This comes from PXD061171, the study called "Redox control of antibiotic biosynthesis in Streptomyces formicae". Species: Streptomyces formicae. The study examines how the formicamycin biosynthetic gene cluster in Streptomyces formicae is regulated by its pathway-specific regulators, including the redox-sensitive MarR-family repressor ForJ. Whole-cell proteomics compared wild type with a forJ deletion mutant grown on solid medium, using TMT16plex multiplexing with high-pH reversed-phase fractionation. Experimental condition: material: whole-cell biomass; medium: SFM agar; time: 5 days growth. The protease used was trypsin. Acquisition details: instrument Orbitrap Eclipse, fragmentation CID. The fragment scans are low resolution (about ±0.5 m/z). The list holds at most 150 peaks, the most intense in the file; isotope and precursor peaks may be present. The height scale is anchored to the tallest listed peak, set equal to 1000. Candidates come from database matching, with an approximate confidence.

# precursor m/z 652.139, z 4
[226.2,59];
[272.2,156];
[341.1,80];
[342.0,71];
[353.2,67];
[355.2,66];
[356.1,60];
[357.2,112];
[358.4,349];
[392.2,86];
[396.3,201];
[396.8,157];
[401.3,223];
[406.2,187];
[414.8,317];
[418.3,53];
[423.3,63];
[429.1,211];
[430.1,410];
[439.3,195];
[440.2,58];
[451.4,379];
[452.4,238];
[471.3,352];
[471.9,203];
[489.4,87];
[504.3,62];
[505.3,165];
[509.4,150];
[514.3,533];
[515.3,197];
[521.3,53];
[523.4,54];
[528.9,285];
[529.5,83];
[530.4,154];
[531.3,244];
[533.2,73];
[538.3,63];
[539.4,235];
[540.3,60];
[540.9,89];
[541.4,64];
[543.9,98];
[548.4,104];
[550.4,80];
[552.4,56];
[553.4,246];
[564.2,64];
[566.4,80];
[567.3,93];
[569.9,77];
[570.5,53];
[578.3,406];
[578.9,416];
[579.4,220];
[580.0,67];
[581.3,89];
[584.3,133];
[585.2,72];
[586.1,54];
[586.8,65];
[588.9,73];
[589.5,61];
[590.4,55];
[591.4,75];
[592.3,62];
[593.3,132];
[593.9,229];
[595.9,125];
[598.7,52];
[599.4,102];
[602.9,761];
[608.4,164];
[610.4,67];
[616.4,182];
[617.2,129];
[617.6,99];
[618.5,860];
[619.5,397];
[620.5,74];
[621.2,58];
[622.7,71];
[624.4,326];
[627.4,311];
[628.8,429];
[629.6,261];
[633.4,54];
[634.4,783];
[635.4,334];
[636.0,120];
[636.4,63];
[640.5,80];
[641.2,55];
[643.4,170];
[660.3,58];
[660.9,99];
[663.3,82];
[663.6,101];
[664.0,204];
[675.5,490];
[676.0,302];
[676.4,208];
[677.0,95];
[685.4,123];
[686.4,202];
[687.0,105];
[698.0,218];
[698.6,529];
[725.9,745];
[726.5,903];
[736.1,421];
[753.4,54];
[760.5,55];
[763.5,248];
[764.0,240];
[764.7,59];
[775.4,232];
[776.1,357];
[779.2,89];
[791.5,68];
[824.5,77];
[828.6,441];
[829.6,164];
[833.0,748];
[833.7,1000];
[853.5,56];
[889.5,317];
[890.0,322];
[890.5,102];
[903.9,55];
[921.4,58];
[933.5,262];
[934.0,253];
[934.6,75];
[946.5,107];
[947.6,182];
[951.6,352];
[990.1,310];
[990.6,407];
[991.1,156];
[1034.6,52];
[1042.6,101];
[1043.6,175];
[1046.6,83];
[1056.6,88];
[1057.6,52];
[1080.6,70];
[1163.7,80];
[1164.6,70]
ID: (+304.21)-LAEPLLDVTIRPGDALLLEPR (0.99)
Modifications: a TMTpro tag on the N-terminus
Matched intensity: 26%
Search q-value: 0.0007
Protein match: AAA ATPase forming ring-shaped complexes (arc, A0A291Q4L0)
Species: Streptomyces formicae
Fragment assignments:
272.2 y2
401.3 y3
514.3 y4
627.4 y5
1080.6 y10
540.9 y10²⁺
675.5 y12²⁺
725.9 y13²⁺
775.4 y14²⁺
833.0 y15²⁺
889.5 y16²⁺
418.3 b1
489.4 b2
618.5 b3
828.6 b5
1056.6 b7
685.4 b10²⁺
763.5 b11²⁺
933.5 b15²⁺
990.6 b16²⁺
1046.6 b17²⁺
515.3 y4 13C
619.5 b3 13C
829.6 b5 13C
1057.6 b7 13C